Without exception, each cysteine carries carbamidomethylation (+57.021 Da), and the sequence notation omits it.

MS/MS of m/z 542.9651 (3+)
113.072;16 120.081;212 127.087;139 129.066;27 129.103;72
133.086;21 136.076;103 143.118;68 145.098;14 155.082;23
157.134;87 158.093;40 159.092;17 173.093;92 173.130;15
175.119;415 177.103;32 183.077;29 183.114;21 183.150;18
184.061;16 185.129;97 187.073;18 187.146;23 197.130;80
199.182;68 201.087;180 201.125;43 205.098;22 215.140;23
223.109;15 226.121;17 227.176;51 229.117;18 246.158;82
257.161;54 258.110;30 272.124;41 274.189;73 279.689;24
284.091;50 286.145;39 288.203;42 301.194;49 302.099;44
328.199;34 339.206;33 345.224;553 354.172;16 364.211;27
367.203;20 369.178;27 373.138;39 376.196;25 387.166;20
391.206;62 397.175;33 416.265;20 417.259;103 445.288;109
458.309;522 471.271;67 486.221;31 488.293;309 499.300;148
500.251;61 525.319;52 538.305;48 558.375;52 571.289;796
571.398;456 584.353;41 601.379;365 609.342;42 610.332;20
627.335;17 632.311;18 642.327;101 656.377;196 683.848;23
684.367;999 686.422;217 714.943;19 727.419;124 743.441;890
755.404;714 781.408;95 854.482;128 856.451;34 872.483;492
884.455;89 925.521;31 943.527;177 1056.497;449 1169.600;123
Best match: DRDLALAEGDLLAVR - 0.99
Modified residues: none
Chemical formula: C69H119N21O24
Cleavages seen: 12 of 14
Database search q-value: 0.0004
Protein match: Diaminopimelate decarboxylase (lysA, P19572)
Location: 351-365
Species: Pseudomonas aeruginosa
Measured neutral mass: 1625.873 Da
Residues the ladder does not order: D1-D3
Fragment matches:
  157.13 internal LA-CO
  158.09 y1-NH3+
  173.09 internal AE-CO
  175.12 y1+
  183.08 internal AE-H2O
  185.13 internal LA
  187.07 internal EG
  199.18 internal LL-CO
  201.09 internal AE
  201.13 internal DL-CO
  227.18 internal LL
  229.12 internal DL
  257.16 y2-NH3+
  258.11 internal AEG
  274.19 y2+
  284.09 internal EGD-H2O
  286.15 b5++
  302.10 internal EGD
  328.20 y3-NH3+
  345.22 y3+
  373.14 internal AEGD
  387.17 b3+
  458.31 y4+
  500.25 b4+
  571.29 b5+
  571.40 y5+
  656.38 a6+
  684.37 b6+
  686.42 y6+
  743.44 y7+
  755.40 b7+
  854.48 y8-H2O+
  856.45 a8+
  872.48 y8+
  884.46 b8+
  925.52 y9-H2O+
  943.53 y9+
  1056.50 b10+
  1169.60 b11+

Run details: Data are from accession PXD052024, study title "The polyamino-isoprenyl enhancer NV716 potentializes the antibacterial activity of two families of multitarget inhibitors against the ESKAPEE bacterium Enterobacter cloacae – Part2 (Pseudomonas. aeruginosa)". The specimen is from Pseudomonas aeruginosa BWHPSA046. Sample details: strain: PAO1; material: total cell lysate; extract: streptavidin enrichment of desthiobiotin-clicked proteins. The protease here was trypsin. The instrument in this experiment was Q Exactive Plus. Fragment m/z values are singly charged equivalents where a charge could be assigned, and as recorded otherwise.